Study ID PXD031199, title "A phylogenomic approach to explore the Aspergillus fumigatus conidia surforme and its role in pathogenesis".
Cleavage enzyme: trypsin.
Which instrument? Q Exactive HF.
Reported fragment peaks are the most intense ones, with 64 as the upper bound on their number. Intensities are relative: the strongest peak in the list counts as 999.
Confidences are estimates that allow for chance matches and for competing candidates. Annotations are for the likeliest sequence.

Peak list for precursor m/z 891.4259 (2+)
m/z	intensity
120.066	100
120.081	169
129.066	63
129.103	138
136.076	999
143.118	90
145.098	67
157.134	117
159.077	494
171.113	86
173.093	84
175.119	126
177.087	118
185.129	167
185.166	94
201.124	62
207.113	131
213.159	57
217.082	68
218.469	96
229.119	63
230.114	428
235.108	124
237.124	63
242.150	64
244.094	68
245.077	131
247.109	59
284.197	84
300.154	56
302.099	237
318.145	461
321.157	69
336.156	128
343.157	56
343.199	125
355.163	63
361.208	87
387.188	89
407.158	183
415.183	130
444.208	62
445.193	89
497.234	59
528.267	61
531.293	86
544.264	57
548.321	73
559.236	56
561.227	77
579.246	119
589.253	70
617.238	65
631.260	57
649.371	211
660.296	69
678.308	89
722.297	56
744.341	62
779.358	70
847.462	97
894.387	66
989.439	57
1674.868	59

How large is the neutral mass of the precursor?
1780.837 Da, i.e. (m/z − 1.00728) × 2.

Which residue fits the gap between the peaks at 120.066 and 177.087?
A gap of 57.021 fits glycine (G), residue mass 57.021.

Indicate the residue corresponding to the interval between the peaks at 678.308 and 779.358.
The two peaks differ by 101.050; this matches threonine (T), residue mass 101.048.

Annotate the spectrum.
ion	m/z
y1 +T	120.066
y2 +G	177.087
y4 +LA	361.208
b2 +AT	173.093
b3 +Y	336.156
b6 +AGD	579.246
b7 +V	678.308
b8 +T	779.358
b9 +D	894.387
y2-H2O	159.077
y3-H2O	230.114
y4-H2O	343.199
b3-H2O	318.145
b6-H2O	561.227
b7-H2O	660.296
a2	145.098
int(AG)	129.066
int(GI-CO)	143.118
int(LA-CO)	157.134
int(GI)	171.113
int(LA)	185.129
int(VT)	201.124
int(YA-CO)	207.113
int(TD)	217.082
int(DI)	229.119
int(YA)	235.108
int(LAG)	242.150
int(AGD)	244.094
int(DE)	245.077
int(GIL)	284.197
int(EGI)	300.154
int(DEG)	302.099
int(YAGD)	407.158
int(IDEG)	415.183
int(TDID)	445.193
Y immonium	136.076

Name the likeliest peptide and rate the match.
ATYAGDVTDIDEGILAGT
Match probability: 0.99
Other candidates: none

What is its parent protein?
Class I hydrophobin 1 (rodA, P41746, Aspergillus fumigatus), residues 68 to 85 (other genes whose proteins hold it: 5).

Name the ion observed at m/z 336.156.
The peak at m/z 336.156 belongs to b3, i.e. the first 3 residues (ATY), charge 1+.

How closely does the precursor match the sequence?
Taking 891.4256 as the calculated m/z, the error equals +0.3 ppm.